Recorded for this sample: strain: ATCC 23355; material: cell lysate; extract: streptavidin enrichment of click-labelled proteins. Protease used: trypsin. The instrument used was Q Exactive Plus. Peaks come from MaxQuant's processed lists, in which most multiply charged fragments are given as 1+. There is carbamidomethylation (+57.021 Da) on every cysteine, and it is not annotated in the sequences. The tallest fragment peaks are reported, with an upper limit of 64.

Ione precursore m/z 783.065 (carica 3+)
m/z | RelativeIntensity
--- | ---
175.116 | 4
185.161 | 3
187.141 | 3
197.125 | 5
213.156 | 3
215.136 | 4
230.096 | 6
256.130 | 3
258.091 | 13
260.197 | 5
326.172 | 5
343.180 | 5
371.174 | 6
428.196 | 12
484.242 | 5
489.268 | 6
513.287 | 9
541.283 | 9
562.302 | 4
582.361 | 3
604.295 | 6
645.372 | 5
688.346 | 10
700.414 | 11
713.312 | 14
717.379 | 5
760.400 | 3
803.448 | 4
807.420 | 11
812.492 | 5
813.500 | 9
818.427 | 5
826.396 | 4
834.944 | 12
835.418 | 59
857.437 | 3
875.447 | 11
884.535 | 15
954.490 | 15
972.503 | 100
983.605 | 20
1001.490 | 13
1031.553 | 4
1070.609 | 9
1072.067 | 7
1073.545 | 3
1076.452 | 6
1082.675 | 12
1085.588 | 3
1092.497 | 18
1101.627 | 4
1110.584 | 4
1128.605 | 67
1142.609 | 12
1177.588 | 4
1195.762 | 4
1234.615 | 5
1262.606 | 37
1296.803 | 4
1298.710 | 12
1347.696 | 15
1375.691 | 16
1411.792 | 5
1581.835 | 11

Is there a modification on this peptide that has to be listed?
None.

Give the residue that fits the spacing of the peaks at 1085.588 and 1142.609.
Delta = 57.021; match: glycine (G) (residue mass 57.021).

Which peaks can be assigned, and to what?
260.20: y2 | 489.27: y4 | 604.30: y5 | 717.38: y6 | 818.43: y7 | 875.45: y8 | 972.50: y9 | 1085.59: y10 | 1142.61: y11 | 688.35: b6 | 835.42: b7 | 1092.50: b9 | 1262.61: b11 | 1375.69: b12 | 857.44: y8-H2O | 954.49: y9-H2O | 807.42: a7 | 1234.62: a11 | 1347.70: a12 | 230.10: internal-PC-CO | 256.13: internal-PGT | 258.09: internal-PC | 371.17: internal-PCI | 428.20: internal-PCIG | 484.24: internal-PGTID | 541.28: internal-PCIGL

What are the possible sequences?
RLTEMGFPCIGLPGTIDNDIK
How sure: very high

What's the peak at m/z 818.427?
m/z 818.427 is due to y7, that is, the last 7 residues (TIDNDIK), charge 1+.

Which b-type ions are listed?
b6, b7, b9, b11 and b12.